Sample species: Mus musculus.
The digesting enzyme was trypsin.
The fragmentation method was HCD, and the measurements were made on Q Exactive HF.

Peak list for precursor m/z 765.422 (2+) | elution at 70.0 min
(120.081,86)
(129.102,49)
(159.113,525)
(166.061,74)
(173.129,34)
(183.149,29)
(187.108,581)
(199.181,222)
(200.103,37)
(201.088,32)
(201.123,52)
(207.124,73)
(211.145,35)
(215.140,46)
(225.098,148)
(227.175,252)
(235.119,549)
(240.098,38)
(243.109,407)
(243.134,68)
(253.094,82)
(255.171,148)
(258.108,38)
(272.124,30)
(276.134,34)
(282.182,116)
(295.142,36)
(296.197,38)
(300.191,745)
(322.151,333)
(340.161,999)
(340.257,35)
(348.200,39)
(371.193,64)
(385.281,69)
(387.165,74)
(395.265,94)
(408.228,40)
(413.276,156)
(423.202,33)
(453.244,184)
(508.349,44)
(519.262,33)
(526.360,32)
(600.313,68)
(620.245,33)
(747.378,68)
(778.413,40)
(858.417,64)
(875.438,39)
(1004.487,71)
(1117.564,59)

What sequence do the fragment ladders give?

Precursor m/z = 765.422, charge = 2+, neutral mass = 1528.829 Da.

y ions, from the C-terminus, starting at water plus a proton (19.018):
y2 243.109: +224.091 = a gap, perhaps H + S
y3 340.161: +97.052 = P
y4 453.244: +113.083 = L/I
y5 600.313: +147.069 = F
y6 747.378: +147.065 = F
y7 875.438: +128.060 = Q
y8 1004.487: +129.049 = E
y9 1117.564: +113.077 = L/I
MH+ - last y ion: 412.27 = a gap (residues unknown)

With a proton (1.007) as the starting point, the b ladder from the N-terminus reads:
b2 187.108: +186.101 = a gap, perhaps S + V
b3 300.191: +113.083 = L/I
b4 413.276: +113.085 = L/I
b5 526.360: +113.084 = L/I

That gives <186.101>LLLEQFFLP<224.091>; these steps do not settle the rest. L = Leu or Ile.

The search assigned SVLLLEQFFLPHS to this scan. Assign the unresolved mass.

SV weighs 186.100, for the gap of 186.101.
HS weighs 224.091, for the gap of 224.091.
The whole peptide comes to 1528.829 Da, against 1528.829 measured.

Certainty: almost certain, 99%
Peak annotations:
F immonium	120.081
a2	159.113
LP-CO internal	183.149
b2	187.108
LL-CO internal	199.181
PH-CO internal	207.124
LP internal	211.145
LE-CO internal	215.140
y2-H2O	225.098
LL internal	227.175
PH internal	235.119
EQ-H2O internal	240.098
y2	243.109
LE internal	243.134
EQ internal	258.108
QF internal	276.134
b3-H2O	282.182
FF internal	295.142
b3	300.191
y3-H2O	322.151
y3	340.161
LLL internal	340.257
LPH internal	348.200
LEQ internal	371.193
a4	385.281
b4-H2O	395.265
FFL internal	408.228
b4	413.276
QFF internal	423.202
y4	453.244
b5-H2O	508.349
b5	526.360
y5	600.313
y6	747.378
y7-NH3	858.417
y7	875.438
y8	1004.487
y9	1117.564